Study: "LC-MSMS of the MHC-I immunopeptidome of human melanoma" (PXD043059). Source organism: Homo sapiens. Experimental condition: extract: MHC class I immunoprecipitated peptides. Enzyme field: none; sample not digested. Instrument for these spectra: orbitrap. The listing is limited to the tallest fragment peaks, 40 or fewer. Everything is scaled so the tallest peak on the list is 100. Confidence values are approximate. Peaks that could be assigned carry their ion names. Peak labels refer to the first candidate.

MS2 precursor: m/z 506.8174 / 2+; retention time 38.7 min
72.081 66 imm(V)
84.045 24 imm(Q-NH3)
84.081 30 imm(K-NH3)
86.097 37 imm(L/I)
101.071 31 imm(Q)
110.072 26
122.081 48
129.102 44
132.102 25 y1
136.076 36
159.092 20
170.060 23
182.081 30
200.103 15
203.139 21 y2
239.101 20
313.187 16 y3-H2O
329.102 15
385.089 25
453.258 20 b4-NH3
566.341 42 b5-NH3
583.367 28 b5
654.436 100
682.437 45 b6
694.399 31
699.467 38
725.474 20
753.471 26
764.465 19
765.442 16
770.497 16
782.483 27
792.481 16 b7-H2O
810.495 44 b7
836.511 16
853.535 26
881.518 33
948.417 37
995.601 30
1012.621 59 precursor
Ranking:
1. ANRKLVQAL, 0.75
2. RVKAQVQAL, 0.10
Observed mass: 1011.620 Da